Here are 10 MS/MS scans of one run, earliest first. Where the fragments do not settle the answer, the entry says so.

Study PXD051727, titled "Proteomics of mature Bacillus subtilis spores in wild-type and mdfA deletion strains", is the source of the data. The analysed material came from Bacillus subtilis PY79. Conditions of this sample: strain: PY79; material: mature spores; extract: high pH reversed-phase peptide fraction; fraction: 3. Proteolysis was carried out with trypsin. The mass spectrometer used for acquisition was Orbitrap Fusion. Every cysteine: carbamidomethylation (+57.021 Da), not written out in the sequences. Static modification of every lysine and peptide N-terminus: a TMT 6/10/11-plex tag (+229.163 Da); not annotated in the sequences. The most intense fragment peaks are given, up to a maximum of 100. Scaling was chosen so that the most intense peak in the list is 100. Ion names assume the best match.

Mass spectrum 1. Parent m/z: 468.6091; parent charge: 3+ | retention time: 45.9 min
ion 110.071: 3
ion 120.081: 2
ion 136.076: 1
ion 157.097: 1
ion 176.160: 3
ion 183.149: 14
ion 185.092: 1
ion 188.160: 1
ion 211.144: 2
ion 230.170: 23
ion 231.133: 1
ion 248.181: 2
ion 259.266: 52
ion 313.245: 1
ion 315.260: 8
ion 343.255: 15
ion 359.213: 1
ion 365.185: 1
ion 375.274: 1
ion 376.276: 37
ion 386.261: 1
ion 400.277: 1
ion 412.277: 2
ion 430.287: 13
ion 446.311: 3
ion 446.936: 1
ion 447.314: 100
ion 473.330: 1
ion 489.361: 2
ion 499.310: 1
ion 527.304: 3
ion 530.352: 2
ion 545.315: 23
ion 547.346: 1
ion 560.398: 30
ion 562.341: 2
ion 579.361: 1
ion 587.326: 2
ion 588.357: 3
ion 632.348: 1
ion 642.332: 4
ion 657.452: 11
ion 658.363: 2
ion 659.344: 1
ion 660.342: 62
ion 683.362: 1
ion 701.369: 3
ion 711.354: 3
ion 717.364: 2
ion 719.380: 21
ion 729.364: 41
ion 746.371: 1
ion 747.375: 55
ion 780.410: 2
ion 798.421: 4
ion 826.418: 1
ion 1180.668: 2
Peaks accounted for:
mz,ion
157.10,int SP-CO
183.15,int PI-CO
185.09,int SP
211.14,int PI
230.17,tag ion
315.26,a(1)
343.26,b(1)
376.28,y(1)
412.28,b(2)-H2O
430.29,b(2)
447.31,y(2)
527.30,b(3)-H2O
545.32,b(3)
560.40,y(3)
632.35,a(4)
642.33,b(4)-H2O
657.45,y(4)
660.34,b(4)
719.38,a(5)
729.36,b(5)-H2O
747.38,b(5)
826.42,b(6)-H2O
Rank 1: ISN[Deamidated]DSPIAK (secure)
Calculated monoisotopic mass: 1402.8073 Da
Precursor mass error: -1.3 ppm
Species: Bacillus subtilis

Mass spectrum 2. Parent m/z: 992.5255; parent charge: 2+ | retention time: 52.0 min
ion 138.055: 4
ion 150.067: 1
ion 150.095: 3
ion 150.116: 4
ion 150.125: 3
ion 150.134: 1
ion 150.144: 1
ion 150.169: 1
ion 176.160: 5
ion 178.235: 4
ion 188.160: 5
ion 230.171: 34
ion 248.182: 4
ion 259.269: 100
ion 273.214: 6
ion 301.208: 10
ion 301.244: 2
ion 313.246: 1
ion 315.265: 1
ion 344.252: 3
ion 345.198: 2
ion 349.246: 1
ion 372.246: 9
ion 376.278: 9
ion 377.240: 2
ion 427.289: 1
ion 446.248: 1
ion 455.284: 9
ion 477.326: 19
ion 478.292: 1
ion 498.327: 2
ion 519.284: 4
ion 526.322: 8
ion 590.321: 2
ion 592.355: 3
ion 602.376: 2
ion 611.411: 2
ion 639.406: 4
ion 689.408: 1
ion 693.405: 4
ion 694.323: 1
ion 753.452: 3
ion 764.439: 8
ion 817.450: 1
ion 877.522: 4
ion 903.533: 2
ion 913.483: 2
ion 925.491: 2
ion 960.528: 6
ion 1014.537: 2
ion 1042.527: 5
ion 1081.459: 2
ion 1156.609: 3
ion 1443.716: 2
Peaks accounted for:
mz,ion
230.17,tag ion
273.21,a(1)
301.21,b(1)
344.25,a(2)
372.25,b(2)
376.28,y(1)
455.28,b(3)-CH4SO
477.33,y(2)
519.28,b(3)
526.32,b(4)-CH4SO
590.32,b(4)
592.36,y(3)
639.41,b(5)-CH4SO
693.41,y(4)
753.45,b(6)-CH4SO
764.44,y(5)
817.45,b(6)
877.52,y(6)
913.48,b(7)-CH4SO
1042.53,b(8)-CH4SO
Rank 1: AAM[Oxidation]ALNCEIATDTK isolated at M+1 (secure)
Calculated monoisotopic mass: 1982.0218 Da
Species: Bacillus subtilis

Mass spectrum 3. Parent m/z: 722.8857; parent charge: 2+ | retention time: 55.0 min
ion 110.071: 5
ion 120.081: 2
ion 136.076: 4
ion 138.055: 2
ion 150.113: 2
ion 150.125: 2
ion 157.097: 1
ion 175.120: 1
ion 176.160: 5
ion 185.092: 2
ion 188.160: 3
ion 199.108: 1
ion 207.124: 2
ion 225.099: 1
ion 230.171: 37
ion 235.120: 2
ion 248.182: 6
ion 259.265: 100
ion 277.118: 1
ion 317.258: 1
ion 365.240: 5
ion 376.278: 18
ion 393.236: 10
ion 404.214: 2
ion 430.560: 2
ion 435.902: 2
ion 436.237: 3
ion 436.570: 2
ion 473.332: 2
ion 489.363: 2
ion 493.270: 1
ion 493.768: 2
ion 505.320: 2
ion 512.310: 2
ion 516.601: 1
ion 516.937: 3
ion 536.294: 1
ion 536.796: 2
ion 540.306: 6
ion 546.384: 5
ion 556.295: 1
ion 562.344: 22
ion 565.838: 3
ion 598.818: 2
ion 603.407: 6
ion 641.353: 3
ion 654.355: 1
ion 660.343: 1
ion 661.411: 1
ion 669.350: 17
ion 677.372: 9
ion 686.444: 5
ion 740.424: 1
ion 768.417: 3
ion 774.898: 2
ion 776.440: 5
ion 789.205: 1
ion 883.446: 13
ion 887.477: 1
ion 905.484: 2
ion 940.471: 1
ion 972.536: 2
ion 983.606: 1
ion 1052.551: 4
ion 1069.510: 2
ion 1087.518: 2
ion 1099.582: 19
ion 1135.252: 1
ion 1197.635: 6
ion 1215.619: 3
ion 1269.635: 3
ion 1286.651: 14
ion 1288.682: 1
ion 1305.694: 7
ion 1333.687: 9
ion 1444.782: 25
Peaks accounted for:
mz,ion
120.08,immonium F
136.08,immonium Y
230.17,tag ion
365.24,a(1)
376.28,y(1)
393.24,b(1)
505.32,y(2)
512.31,a(2)
540.31,b(2)
562.34,y(3)
641.35,a(3)
660.34,y(4)-NH3
669.35,b(3)
677.37,y(4)
740.42,a(4)
768.42,b(4)
776.44,y(5)
883.45,b(5)
887.48,y(6)-H2O
905.48,y(6)
940.47,b(6)
1052.55,y(7)
1069.51,b(7)
1444.78,p
Rank 1: YFEVN[Deamidated]GEK (secure)
Calculated monoisotopic mass: 1443.7651 Da
Precursor mass error: -5.7 ppm
Species: Bacillus subtilis

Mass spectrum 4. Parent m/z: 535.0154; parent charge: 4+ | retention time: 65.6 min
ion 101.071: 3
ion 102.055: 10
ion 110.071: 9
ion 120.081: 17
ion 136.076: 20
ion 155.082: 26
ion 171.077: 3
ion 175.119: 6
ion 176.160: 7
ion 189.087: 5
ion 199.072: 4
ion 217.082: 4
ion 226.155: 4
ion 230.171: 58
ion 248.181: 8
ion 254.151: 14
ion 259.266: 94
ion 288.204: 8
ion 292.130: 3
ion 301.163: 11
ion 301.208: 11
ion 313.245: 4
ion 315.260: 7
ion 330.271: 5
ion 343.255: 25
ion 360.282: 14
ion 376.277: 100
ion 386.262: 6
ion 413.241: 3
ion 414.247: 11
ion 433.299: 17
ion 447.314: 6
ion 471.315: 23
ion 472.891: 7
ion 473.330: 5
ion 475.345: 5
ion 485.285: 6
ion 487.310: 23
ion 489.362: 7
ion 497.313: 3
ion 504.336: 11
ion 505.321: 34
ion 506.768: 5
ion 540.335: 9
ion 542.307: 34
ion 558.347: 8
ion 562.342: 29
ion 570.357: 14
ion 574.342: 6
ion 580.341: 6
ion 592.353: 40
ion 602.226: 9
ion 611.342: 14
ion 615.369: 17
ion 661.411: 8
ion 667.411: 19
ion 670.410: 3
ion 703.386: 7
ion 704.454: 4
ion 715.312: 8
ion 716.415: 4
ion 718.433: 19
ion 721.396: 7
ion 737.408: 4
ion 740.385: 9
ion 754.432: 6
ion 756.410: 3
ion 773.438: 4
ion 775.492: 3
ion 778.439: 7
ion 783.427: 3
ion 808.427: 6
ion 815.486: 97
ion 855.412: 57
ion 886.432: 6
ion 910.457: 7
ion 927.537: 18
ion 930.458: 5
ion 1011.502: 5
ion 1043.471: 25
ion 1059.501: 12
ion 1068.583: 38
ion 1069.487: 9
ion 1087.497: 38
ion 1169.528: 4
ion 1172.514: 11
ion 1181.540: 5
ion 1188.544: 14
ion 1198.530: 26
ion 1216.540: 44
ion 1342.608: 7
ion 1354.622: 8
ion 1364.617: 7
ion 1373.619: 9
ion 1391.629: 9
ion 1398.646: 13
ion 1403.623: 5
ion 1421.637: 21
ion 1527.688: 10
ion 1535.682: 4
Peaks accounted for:
mz,ion
101.07,immonium Q
102.06,immonium E
120.08,immonium F
230.17,tag ion
315.26,a(1)
343.26,b(1)
376.28,y(1)
471.32,b(2)
487.31,y(2)-H2O
505.32,y(2)
540.34,b(3)-H2O
558.35,b(3)
574.34,y(3)-H2O
592.35,y(3)
615.37,b(4)
703.39,y(4)-H2O
716.42,b(5)
721.40,y(4)
756.41,b(6)-NH3
773.44,b(6)
808.43,y(5)
1059.50,a(8)
1069.49,b(8)-H2O
1087.50,b(8)
1188.54,a(9)
1198.53,b(9)-H2O
1216.54,b(9)
1364.62,y(9)
1398.65,b(11)-H2O
1403.62,y(10)-H2O
1421.64,y(10)
1527.69,b(12)-H2O
Rank 1: LQSGTGFEELSESEK and a calcium ion in place of two protons (+37.947 Da), position not fixed by the fragments (probable)
Species: Bacillus subtilis

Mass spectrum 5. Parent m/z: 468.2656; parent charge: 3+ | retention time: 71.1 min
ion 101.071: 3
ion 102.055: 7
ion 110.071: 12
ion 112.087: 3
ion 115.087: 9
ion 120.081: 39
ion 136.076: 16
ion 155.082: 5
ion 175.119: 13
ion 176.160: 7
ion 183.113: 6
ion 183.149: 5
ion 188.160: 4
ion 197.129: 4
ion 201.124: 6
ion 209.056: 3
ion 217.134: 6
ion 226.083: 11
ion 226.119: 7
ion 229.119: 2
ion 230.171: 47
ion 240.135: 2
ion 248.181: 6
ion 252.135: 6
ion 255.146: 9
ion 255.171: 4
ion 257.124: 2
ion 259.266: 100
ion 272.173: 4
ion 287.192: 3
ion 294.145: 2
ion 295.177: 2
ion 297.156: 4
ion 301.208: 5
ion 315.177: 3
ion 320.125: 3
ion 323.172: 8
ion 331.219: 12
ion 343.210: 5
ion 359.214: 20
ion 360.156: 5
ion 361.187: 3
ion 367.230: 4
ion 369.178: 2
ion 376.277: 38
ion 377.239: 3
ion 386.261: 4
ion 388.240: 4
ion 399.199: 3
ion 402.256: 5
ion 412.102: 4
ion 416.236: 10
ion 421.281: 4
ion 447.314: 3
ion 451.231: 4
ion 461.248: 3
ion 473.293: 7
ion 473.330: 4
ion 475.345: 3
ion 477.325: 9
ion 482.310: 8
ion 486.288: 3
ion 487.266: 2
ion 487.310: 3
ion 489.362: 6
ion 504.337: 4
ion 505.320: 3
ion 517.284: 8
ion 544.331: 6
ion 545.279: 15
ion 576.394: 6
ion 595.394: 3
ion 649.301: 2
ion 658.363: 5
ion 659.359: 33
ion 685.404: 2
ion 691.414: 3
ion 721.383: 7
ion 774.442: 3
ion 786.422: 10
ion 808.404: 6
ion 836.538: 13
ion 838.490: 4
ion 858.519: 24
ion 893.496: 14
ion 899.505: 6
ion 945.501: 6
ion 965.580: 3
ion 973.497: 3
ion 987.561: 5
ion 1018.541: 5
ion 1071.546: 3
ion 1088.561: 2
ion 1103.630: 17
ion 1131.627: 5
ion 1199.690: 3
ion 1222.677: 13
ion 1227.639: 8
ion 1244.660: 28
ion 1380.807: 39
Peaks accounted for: -
Rank 1: unknown

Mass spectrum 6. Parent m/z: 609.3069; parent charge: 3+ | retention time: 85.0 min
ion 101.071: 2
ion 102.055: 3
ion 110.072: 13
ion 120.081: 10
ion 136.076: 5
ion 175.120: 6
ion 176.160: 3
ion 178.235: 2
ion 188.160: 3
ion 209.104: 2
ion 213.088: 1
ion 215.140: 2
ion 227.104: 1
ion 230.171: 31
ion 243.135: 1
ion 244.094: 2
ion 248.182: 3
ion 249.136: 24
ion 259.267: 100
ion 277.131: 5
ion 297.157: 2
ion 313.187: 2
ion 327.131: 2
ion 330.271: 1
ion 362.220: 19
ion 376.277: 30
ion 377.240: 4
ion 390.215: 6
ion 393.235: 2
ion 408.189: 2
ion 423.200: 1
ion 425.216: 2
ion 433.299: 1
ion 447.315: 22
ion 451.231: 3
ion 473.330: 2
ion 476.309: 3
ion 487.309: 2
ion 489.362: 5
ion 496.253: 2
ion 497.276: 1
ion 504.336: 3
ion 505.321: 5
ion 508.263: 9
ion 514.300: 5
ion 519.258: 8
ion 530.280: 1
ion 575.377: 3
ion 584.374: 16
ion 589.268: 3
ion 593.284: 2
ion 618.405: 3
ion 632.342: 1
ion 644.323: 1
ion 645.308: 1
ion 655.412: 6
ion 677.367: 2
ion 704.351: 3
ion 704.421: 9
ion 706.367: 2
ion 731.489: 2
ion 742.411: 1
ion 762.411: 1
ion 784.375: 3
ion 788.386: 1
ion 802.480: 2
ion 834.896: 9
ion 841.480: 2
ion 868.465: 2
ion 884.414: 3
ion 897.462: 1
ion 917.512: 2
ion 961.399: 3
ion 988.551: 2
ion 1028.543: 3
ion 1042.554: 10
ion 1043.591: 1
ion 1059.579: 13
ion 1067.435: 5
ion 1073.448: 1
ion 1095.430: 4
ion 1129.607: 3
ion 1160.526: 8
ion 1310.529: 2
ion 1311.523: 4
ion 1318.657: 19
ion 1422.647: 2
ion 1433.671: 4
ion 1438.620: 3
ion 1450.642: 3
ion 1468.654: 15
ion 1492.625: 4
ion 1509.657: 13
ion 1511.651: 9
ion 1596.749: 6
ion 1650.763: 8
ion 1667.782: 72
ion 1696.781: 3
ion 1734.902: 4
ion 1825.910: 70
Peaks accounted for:
mz,ion
102.06,immonium E
120.08,immonium F
136.08,immonium Y
230.17,tag ion
376.28,y(1)
393.24,b(1)
487.31,y(2)-H2O
505.32,y(2)
508.26,b(2)
618.41,y(3)
731.49,y(4)
784.38,b(4)
1042.55,y(6)
1067.44,a(6)
1095.43,b(6)
1318.66,y(8)
1422.65,a(9)
1450.64,b(9)
1825.91,p
Rank 1: YDFECEILEK + a sodium ion in place of a proton (+21.982 Da) (site open) (uncertain)

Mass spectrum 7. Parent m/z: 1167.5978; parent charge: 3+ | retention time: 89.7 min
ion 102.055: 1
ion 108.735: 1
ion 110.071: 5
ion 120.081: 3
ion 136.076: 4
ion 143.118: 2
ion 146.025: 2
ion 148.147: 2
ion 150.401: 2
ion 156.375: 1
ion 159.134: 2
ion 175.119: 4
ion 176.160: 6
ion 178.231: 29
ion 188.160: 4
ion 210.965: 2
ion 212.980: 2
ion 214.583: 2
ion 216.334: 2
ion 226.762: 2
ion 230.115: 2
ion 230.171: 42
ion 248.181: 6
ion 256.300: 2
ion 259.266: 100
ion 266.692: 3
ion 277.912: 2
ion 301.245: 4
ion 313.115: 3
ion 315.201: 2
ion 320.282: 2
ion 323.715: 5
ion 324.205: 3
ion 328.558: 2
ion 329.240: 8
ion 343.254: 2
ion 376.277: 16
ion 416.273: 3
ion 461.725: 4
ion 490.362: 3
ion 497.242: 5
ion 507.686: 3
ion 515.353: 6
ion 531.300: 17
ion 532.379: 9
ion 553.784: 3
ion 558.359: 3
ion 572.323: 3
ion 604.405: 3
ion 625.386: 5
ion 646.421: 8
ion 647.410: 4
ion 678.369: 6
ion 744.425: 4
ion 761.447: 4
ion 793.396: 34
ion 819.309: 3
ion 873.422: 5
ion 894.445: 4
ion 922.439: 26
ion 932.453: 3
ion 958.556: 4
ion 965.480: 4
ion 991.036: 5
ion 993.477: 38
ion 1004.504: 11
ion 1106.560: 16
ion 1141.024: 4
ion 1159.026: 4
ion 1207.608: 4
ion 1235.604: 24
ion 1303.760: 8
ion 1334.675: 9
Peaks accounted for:
mz,ion
102.06,immonium E
120.08,immonium F
136.08,immonium Y
230.12,int TGA
230.17,tag ion
266.69,y(2) 2+
301.25,a(1)
315.20,y(3)-NH3 2+
323.72,y(3) 2+
329.24,b(1)
376.28,y(1)
416.27,b(2)
515.35,y(2)-NH3
531.30,b(3)
532.38,y(2)
646.42,y(3)
678.37,b(4)
744.43,y(4)-NH3
761.45,y(4)
793.40,b(5)
894.45,a(6)
922.44,b(6)
958.56,y(6)-NH3
965.48,a(7)
991.04,y(16) 2+
993.48,b(7)
1106.56,b(8)
1207.61,a(9)
1235.60,b(9)
1303.76,y(10)
1334.68,b(10)
Rank 1: VSDFDEALEVAN[Deamidated]NTEYGLTGAVITN[Deamidated]NRK (uncertain); alternatively VSDFDEALEVAN[Deamidated]NTEYGLTGAVITNN[Deamidated]RK (outside chance); alternatively VSDFDEALEVANNTEYGLTGAVITN[Deamidated]NRK isolated at M+1 (outside chance)
Species: Bacillus subtilis

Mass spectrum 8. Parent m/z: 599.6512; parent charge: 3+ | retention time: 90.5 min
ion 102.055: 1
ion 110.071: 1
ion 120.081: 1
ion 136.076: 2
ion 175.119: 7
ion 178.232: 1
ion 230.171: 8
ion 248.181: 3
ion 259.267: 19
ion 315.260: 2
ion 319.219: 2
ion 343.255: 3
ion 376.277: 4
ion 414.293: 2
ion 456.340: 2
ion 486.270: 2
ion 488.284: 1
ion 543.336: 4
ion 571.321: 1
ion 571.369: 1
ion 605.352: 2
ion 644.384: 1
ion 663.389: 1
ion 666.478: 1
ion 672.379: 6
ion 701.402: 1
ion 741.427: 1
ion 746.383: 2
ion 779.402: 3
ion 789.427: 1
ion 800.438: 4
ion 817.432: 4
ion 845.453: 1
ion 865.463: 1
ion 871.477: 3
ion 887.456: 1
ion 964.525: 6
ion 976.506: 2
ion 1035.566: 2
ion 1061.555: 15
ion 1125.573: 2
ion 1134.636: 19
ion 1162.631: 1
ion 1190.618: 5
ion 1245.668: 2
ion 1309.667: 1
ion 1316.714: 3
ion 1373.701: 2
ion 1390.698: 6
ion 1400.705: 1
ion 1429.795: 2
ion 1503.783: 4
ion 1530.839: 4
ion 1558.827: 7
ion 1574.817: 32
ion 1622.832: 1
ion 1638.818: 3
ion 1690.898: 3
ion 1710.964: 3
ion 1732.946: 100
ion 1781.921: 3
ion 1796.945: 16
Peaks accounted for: -
Rank 1: no peptide assigned

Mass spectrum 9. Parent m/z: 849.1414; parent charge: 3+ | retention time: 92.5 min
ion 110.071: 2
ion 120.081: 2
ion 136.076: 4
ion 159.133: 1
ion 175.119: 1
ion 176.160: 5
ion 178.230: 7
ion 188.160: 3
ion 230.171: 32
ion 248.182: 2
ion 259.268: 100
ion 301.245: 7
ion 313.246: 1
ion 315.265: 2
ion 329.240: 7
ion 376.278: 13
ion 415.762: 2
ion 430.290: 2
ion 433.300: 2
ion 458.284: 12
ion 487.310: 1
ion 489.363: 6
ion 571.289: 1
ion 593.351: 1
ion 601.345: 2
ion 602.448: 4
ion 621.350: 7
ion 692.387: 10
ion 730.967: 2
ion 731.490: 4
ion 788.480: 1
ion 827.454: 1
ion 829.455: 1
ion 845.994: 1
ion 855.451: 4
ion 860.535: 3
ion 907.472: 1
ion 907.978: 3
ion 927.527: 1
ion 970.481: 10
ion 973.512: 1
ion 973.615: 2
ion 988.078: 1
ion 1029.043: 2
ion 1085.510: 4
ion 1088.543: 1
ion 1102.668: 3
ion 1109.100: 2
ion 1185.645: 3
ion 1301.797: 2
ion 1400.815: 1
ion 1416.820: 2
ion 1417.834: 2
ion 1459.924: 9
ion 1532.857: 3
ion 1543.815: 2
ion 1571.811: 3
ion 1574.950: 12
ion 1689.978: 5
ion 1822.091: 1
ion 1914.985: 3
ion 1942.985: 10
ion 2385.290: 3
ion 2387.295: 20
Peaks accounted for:
mz,ion
136.08,immonium Y
230.17,tag ion
301.25,a(1)
329.24,b(1)
376.28,y(1)
430.29,a(2)
458.28,b(2)
487.31,y(6) 2+
489.36,y(2)
593.35,a(3)
602.45,y(3)
621.35,b(3)
692.39,b(4)
731.49,y(4)
827.45,a(5)
855.45,b(5)
860.54,y(5)
907.47,b(11) 2+
907.98,b(11) 2+ isotope
970.48,b(6)
973.62,y(6)
1085.51,b(7)
1102.67,y(7)
1459.92,y(8)
1543.82,a(9)
1571.81,b(9)
1574.95,y(9)
1689.98,y(10)
1914.99,a(12)
1942.99,b(12)
Rank 1: VEYAYN[Deamidated]DKELEELLK isolated at M+1 (probable)
Calculated monoisotopic mass: 2543.3979 Da
Species: Bacillus subtilis

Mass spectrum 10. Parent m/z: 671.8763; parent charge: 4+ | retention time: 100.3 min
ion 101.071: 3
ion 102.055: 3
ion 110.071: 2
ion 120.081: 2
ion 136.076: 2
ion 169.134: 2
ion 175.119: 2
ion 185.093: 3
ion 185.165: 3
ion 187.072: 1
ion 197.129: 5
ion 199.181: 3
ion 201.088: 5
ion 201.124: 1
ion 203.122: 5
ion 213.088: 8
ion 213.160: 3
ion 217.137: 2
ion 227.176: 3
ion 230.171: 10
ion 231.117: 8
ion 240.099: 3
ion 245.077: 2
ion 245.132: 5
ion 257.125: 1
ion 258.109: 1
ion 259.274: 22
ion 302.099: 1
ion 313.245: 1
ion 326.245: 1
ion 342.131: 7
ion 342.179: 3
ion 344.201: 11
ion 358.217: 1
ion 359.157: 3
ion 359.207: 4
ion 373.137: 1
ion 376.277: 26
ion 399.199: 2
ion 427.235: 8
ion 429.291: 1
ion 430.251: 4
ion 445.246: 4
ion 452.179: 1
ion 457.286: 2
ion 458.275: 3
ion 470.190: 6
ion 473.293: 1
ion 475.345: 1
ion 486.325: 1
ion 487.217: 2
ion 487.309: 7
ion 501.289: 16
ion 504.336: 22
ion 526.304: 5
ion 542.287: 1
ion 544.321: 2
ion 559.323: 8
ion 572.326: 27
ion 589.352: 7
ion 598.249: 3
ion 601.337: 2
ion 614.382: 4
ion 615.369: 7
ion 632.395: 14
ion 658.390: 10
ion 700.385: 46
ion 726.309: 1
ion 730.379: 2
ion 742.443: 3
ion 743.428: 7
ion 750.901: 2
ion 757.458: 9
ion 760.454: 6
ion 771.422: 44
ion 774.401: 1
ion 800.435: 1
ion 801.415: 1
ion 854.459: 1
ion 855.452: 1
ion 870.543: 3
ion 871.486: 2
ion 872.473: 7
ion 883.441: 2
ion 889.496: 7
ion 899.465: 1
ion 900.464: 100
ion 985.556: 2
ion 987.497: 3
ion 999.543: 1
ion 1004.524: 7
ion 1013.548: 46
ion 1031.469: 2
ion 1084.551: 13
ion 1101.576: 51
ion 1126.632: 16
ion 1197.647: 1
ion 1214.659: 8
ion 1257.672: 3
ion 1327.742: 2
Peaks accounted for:
mz,ion
101.07,immonium Q
102.06,immonium E
185.09,int PD-CO
185.17,int VL-CO
199.18,int II-CO
201.09,int AE
203.12,int MV-CO
213.09,int PD
213.16,int VL
217.14,int IM-CO
227.18,int II
230.17,tag ion
231.12,int MV
240.10,int EQ-H2O
245.08,int DE
245.13,int IM
257.13,int QQ
258.11,int EQ
326.25,int VLL
342.13,int PDE
342.18,int AAAQ
344.20,int IMV
358.22,int IIM
373.14,int DEQ
376.28,y(1)
430.25,b(2)
457.29,int IIMV
470.19,int PDEQ
473.29,a(3)
486.33,y(2)-H2O
487.31,y(2)-NH3
501.29,b(3)
504.34,y(2)
542.29,y(7)-H2O 2+
572.33,b(4)
598.25,int PDEQQ
614.38,y(3)-H2O
615.37,y(3)-NH3
632.40,y(3)
700.39,b(5)
726.31,int PDEQQQ
742.44,y(4)-H2O
743.43,y(4)-NH3
760.45,y(4)
771.42,b(6)
871.49,y(5)-H2O
872.47,y(5)-NH3
883.44,b(7)-NH3
889.50,y(5)
900.46,b(7)
985.56,a(8)
987.50,y(6)-NH3
1004.52,y(6)
1013.55,b(8)
1084.55,y(7)-NH3
1101.58,y(7)
1126.63,b(9)
1214.66,y(8)
1257.67,b(10)
1327.74,y(9)
Rank 1: EAAAQAEIIMVLLPDEQQQK isolated at M+1 (secure)
Calculated monoisotopic mass: 2682.4668 Da
Species: Bacillus subtilis